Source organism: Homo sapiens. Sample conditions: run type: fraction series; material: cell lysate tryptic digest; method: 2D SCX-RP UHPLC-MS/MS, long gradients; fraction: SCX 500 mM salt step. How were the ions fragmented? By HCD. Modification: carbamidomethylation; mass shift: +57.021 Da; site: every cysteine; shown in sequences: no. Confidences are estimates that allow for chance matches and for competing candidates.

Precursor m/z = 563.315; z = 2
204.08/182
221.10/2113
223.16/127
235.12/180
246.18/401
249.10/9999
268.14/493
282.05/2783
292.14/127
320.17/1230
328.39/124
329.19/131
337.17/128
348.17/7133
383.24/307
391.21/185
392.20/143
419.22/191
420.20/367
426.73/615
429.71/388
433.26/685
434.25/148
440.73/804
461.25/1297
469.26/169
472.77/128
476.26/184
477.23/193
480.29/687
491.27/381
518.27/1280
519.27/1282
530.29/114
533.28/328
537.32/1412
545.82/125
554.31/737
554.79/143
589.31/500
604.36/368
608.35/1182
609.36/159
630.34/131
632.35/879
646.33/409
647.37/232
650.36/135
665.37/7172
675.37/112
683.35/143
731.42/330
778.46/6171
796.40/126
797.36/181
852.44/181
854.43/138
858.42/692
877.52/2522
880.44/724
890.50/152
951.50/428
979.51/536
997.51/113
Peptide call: [-17.0265]-QHVLGAGPHVK, high
Modified residues: cyclisation to pyroglutamate on the N-terminus; Formula: C51H80N16O13; Monoisotopic mass: 1124.6091 Da; Source protein: Cytochrome b-c1 complex subunit 2, mitochondrial (UQCRC2, P22695); Protein's organism: Homo sapiens; Precursor neutral mass: 1124.615 Da
Peak identities: 246.18 is y2, 383.24 is y3, 480.29 is y4, 537.32 is y5, 608.35 is y6, 665.37 is y7, 778.46 is y8, 877.52 is y9, 249.10 is b2, 348.17 is b3, 461.25 is b4, 518.27 is b5, 589.31 is b6, 646.33 is b7, 880.44 is b9, 440.73 is b9 2+, 979.51 is b10, 221.10 is a2, 320.17 is a3, 433.26 is a4, 554.31 is prec-H2O 2+, 235.12 is int(PH), 292.14 is int(GPH), 391.21 is int(GPHV)